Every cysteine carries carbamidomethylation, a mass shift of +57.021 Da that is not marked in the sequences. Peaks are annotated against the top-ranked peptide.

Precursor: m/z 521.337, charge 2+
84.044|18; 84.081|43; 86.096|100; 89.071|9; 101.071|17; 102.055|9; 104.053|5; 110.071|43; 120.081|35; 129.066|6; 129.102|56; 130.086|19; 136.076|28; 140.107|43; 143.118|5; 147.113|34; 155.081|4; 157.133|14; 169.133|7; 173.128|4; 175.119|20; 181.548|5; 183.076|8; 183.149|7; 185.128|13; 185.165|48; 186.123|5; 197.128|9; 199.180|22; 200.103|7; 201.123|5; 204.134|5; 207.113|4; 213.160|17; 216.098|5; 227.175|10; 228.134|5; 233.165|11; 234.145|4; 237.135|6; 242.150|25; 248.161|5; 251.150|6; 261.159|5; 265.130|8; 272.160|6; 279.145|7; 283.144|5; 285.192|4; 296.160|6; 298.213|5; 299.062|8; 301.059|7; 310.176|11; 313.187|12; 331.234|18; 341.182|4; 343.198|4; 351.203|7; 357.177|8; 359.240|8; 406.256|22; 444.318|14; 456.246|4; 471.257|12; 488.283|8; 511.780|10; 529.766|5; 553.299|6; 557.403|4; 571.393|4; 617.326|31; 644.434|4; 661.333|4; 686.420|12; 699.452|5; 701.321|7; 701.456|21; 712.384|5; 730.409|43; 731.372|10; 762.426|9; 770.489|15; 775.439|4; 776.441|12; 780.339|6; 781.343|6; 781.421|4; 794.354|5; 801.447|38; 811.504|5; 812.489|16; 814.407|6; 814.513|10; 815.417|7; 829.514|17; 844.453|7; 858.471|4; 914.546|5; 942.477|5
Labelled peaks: 147.113 y1 +K, 331.234 y2 +K[Propionyl], 444.318 y3 +L, 557.403 y4 +I, 644.434 y5 +S, 701.456 y6 +G, 829.514 y7 +Q, 213.160 b2 +LV, 129.102 y1-H2O, 130.086 y1-NH3, 811.504 y7-H2O, 812.489 y7-NH3, 406.256 y7-H2O^2, 185.165 a2, 84.044 Q-NH3 immonium, 84.081 K-NH3 immonium, 86.096 L/I immonium, 101.071 Q immonium
Suggested sequence: LVQGSILK[Propionyl]K, 90%
PTMs: propionylation on K8 | Theoretical neutral mass: 1040.6594 Da | Share of listed intensity explained: 37% | Cleavages seen: 7 of 8 | Residues the ladder does not order: L1-V2

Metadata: The study covers Escherichia coli and Homo sapiens. Recorded for this sample: strain: A549; material: cells; treatment: no fixation; dose: 1 mM labeling reagent; time: 30 min labeling; medium: Ham's F-12K with 10% FBS. Digestion of the proteins employed trypsin. For these measurements the instrument was Orbitrap Eclipse and fragmentation was done by HCD.